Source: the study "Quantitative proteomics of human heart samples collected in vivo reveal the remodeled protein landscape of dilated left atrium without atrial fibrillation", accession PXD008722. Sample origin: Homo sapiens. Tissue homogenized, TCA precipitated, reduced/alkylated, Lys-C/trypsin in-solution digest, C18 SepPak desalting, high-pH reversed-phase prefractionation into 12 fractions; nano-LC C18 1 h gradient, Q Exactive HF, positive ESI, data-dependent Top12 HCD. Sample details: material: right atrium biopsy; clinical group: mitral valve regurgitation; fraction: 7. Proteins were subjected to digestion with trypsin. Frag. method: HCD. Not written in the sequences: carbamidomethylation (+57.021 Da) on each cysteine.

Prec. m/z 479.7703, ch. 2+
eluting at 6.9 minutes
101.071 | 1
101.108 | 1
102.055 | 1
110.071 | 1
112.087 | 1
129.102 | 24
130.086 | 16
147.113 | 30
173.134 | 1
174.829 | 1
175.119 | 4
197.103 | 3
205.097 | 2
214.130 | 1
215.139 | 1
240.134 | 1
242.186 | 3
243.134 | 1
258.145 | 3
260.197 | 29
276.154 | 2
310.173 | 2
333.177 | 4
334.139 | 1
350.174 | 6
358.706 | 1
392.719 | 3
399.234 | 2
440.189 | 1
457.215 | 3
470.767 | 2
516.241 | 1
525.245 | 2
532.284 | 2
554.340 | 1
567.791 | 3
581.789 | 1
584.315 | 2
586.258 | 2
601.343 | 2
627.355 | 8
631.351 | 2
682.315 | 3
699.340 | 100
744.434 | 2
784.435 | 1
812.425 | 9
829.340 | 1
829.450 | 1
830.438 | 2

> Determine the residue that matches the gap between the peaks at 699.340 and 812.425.
Gap: 113.085 | Match: leucine or isoleucine (L/I) | Residue mass: 113.084

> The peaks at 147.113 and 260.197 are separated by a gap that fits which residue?
Gap 113.084: leucine or isoleucine (L/I), residue mass 113.084.

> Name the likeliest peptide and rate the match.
{"LERGQDIK": "99%"}

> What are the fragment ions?
147.113 y(1), 260.197 y(2), 358.706 y(6)^2+, 243.134 b(2), 399.234 b(3), 584.315 b(5), 699.340 b(6), 350.174 b(6)^2+, 812.425 b(7), 129.102 y(1)-H2O, 130.086 y(1)-NH3, 242.186 y(2)-H2O, 682.315 b(6)-NH3, 215.139 a(2), 784.435 a(7), 470.767 prec-H2O^2+, 214.130 RG internal, 457.215 RGQD internal, 101.071 Imm-Q, 101.108 Imm-K, 102.055 Imm-E, 112.087 Imm-R-NH3